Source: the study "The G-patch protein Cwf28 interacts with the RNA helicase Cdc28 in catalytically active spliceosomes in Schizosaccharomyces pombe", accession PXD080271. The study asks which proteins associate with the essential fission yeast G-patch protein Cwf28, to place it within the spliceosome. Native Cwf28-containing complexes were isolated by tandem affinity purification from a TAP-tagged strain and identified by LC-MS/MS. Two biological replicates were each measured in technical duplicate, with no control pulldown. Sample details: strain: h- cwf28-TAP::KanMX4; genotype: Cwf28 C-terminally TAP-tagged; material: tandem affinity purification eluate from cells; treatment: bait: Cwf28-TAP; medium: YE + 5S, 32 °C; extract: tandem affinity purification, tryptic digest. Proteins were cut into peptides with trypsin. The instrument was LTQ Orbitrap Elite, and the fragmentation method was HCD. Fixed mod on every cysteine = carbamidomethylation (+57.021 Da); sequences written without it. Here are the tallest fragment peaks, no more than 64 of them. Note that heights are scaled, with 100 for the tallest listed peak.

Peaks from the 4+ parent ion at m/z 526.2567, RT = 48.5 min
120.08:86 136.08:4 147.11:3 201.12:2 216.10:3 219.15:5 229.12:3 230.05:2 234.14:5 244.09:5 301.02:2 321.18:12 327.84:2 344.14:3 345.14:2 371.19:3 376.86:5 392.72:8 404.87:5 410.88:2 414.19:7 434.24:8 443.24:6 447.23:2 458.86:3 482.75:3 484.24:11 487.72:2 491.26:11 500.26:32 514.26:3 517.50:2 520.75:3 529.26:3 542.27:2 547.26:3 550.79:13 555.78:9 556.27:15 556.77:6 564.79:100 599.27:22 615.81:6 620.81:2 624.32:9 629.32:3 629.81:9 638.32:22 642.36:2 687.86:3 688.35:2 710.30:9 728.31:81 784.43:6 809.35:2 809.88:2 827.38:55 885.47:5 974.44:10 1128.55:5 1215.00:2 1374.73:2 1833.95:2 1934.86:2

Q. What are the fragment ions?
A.
- 147.11: y1 +K
- 234.14: y2 +S
- 321.18: y3 +S
- 484.24: y4 +Y
- 599.27: y5 +D
- 728.31: y6 +E
- 827.38: y7 +V
- 414.19: y7^2+
- 974.44: y8 +F
- 487.72: y8^2+
- 642.36: b5
- 784.43: b7 +AA
- 392.72: b7^2+
- 885.47: b8 +T
- 443.24: b8^2+
- 500.26: b9^2+ +N
- 1128.55: b10 +E
- 564.79: b10^2+
- 376.86: b10^3+
- 638.32: b11^2+ +F
- 687.86: b12^2+ +V
- 809.88: b14^2+ +ED
- 710.30: y6-H2O
- 434.24: b8-H2O^2+
- 491.26: b9-H2O^2+
- 555.78: b10-H2O^2+
- 556.27: b10-NH3^2+
- 629.32: b11-H2O^2+
- 629.81: b11-NH3^2+
- 201.12: internal-DL-CO
- 216.10: internal-TN
- 229.12: internal-DL
- 244.09: internal-NE
- 344.14: internal-VED
- 345.14: internal-TNE
- 120.08: imm(F)
- 136.08: imm(Y)

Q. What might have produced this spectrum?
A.
1) RKDLEAATNEFVEDYSSK | firm, 99%